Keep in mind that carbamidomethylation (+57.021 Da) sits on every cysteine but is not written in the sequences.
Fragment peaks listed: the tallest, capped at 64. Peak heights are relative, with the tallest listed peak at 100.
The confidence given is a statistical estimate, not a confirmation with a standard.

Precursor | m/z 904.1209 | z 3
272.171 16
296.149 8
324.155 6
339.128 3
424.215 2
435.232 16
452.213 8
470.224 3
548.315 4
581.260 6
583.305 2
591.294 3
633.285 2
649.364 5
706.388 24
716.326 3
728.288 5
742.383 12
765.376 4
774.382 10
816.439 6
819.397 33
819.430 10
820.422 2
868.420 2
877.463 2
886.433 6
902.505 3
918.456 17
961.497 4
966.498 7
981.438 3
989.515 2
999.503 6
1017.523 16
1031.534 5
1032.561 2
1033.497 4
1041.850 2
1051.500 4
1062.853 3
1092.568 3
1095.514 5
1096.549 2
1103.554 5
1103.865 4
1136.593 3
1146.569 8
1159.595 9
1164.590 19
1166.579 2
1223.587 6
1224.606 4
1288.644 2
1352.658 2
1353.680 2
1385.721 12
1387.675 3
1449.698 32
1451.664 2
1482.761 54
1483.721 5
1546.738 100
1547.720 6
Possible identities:
1. LPDGSIYTGLFPPEGAEM[+15.9949]LGTLYPR	99%
Calculated monoisotopic mass: 2709.3360 Da
Bonds covered: 14 of 24
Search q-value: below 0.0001
From protein: Glucose-methanol-choline oxidoreductase N-terminal domain-containing protein (SMACR_05626, A0A8S8ZNN4)
Protein positions: 105-129
Protein's organism: Sordaria macrospora
Fragment assignments:
y2	272.171
PPE internal	324.155
y3	435.232
b5-H2O	452.213
b5	470.224
y4	548.315
b6	583.305
PDGSIY internal	633.285
y5	649.364
y6	706.388
y14-NH3(2+)	765.376
b9-H2O	886.433
y8-CH4SO	902.505
y8	966.498
b10-H2O	999.503
b10	1017.523
a11	1136.593
b11-H2O	1146.569
b11	1164.590
y10	1166.579
y11	1223.587
y12-CH4SO	1288.644
y12	1352.658
y13	1449.698
y14-CH4SO	1482.761
y14	1546.738

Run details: The sample material stems from Sordaria macrospora. Sample details: strain: R19027 (wild type); genotype: wild type; genome: PRJNA391581; material: mycelium; time: 7 days; medium: BMM liquid medium; method: trypsin digestion, pH 8. The peptides come from proteins digested with trypsin.